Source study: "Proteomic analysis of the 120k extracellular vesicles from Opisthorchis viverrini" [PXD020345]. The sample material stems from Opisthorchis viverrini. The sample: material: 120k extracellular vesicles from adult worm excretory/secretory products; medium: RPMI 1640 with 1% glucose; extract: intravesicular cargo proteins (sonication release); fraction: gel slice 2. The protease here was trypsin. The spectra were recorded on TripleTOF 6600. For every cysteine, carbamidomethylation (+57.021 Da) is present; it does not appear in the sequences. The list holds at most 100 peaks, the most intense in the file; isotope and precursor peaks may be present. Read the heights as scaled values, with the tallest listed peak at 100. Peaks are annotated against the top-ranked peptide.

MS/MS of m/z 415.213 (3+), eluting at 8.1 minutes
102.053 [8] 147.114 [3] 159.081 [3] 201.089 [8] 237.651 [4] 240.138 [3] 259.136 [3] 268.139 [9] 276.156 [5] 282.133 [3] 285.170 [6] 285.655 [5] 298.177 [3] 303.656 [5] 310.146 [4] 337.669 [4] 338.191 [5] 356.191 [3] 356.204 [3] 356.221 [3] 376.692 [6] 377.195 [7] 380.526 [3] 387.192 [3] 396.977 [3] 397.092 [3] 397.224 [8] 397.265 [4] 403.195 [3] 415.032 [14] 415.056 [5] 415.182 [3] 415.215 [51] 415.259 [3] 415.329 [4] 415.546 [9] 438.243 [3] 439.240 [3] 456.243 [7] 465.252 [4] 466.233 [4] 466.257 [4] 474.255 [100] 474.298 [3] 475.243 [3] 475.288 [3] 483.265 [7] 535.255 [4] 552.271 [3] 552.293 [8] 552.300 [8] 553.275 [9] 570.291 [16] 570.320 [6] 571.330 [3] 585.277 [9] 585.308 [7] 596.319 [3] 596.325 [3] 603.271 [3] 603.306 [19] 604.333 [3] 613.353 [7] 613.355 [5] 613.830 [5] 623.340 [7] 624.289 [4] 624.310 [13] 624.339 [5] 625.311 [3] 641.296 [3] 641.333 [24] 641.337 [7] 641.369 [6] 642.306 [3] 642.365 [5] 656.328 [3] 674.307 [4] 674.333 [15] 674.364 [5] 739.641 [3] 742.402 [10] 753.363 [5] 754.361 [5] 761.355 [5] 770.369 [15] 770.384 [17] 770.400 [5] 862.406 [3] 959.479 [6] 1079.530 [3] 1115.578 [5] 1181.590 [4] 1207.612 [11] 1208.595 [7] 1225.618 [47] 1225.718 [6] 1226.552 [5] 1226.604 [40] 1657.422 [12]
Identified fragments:
- 147.114: y(1) +K
- 276.156: y(2) +E
- 377.195: y(3) +T
- 474.255: y(4) +P
- 603.306: y(5) +E
- 674.333: y(6) +A
- 337.669: y(6)(2+)
- 761.355: y(7) +S
- 862.406: y(8) +T
- 959.479: y(9) +P
- 1115.578: y(10) +R
- 285.170: b(2) +QR
- 483.265: b(4) +PT
- 570.291: b(5) +S
- 285.655: b(5)(2+)
- 641.337: b(6) +A
- 770.384: b(7) +E
- 259.136: y(2)-NH3
- 456.243: y(4)-H2O
- 585.277: y(5)-H2O
- 656.328: y(6)-H2O
- 268.139: b(2)-NH3
- 465.252: b(4)-H2O
- 466.233: b(4)-NH3
- 552.293: b(5)-H2O
- 553.275: b(5)-NH3
- 623.340: b(6)-H2O
- 624.310: b(6)-NH3
- 753.363: b(7)-NH3
- 376.692: b(7)-H2O(2+)
- 1079.530: b(10)-H2O
- 415.215: precursor(3+)
- 201.089: AE internal
- 102.053: immonium E
- 415.546: precursor(3+) 13C
- 624.339: b(6)-H2O 13C
- 625.311: b(6)-NH3 13C
- 754.361: b(7)-NH3 13C
Suggested sequence: QRPTSAEPTEK, confident
Monoisotopic mass: 1242.6204 Da
Cleavages seen: 10 of 10
From protein: Transporter, major facilitator family protein (T265_07708, A0A074ZMW9)
Organism: Opisthorchis viverrini
Observed mass: 1242.617 Da
Residues the ladder does not order: none